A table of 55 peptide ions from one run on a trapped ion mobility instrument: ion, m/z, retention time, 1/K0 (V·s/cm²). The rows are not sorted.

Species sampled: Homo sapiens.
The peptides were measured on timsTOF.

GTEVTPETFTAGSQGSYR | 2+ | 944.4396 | 36.7 min | 1.113
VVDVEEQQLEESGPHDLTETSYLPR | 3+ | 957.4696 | 53.3 min | 1.029
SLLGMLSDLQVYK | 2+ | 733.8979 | 84.0 min | 1.037
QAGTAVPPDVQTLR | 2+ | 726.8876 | 34.1 min | 0.987
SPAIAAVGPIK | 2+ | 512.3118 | 36.1 min | 0.840
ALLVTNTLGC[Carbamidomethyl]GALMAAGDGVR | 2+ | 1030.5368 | 69.6 min | 1.230
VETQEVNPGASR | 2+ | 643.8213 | 10.3 min | 0.947
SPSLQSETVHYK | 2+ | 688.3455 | 17.1 min | 1.002
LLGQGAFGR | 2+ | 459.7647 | 31.9 min | 0.817
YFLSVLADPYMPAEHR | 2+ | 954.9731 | 71.1 min | 1.222
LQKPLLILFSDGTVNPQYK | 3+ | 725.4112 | 70.4 min | 0.951
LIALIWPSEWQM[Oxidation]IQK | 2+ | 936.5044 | 84.1 min | 1.183
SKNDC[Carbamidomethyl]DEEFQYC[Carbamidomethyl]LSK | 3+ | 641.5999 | 28.7 min | 0.825
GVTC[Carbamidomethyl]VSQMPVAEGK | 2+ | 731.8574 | 28.6 min | 0.991
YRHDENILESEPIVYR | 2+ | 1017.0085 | 40.1 min | 1.177
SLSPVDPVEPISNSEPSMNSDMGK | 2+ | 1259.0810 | 53.9 min | 1.297
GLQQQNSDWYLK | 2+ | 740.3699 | 39.9 min | 1.017
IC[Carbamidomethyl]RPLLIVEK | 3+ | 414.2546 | 35.8 min | 0.801
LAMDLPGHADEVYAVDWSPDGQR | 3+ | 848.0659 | 63.3 min | 0.939
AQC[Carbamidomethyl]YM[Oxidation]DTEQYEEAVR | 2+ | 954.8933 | 27.8 min | 1.124
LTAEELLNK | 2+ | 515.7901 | 39.5 min | 0.852
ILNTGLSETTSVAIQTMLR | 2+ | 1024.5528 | 79.4 min | 1.214
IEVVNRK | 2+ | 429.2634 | 8.0 min | 0.800
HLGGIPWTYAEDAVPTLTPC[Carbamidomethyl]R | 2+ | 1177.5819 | 70.9 min | 1.289
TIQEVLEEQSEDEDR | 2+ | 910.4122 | 41.0 min | 1.109
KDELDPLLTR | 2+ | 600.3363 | 36.3 min | 0.919
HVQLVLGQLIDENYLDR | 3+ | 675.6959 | 72.3 min | 0.983
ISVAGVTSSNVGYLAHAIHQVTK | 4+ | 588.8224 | 62.1 min | 0.872
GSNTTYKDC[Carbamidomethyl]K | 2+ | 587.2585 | 6.1 min | 0.915
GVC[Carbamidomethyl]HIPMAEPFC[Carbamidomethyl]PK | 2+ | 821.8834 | 42.2 min | 1.075
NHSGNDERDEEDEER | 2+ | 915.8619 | 6.7 min | 1.077
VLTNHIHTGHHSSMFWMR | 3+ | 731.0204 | 27.2 min | 0.977
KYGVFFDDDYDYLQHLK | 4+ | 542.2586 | 62.6 min | 0.797
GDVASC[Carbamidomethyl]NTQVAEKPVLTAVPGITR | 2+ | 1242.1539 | 48.1 min | 1.324
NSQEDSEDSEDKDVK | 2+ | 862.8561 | 7.2 min | 1.060
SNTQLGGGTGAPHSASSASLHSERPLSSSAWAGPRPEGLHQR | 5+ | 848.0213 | 28.2 min | 1.072
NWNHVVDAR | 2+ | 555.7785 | 16.3 min | 0.904
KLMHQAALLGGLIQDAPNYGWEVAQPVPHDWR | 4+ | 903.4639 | 72.8 min | 1.085
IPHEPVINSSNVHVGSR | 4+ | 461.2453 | 24.0 min | 0.817
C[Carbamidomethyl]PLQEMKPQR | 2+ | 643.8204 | 14.0 min | 0.963
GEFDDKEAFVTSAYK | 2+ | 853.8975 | 38.4 min | 1.082
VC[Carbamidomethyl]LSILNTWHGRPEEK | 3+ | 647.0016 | 45.1 min | 0.905
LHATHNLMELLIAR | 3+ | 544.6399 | 58.5 min | 0.842
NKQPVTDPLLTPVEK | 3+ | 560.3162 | 37.1 min | 0.779
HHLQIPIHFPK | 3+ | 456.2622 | 36.9 min | 0.796
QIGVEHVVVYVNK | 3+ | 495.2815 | 36.4 min | 0.841
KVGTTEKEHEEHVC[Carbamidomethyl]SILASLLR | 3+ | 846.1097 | 52.6 min | 0.982
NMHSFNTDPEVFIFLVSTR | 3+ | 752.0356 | 82.4 min | 0.921
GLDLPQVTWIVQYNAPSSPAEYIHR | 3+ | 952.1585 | 81.0 min | 1.014
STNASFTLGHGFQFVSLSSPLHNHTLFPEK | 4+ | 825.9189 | 70.1 min | 1.069
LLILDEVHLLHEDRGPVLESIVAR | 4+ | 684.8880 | 76.1 min | 0.942
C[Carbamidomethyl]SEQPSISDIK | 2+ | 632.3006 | 24.8 min | 0.947
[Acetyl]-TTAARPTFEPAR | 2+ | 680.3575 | 26.6 min | 0.999
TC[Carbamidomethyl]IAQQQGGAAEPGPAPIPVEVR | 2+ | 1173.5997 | 47.7 min | 1.257
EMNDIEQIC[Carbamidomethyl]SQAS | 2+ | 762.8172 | 39.9 min | 1.005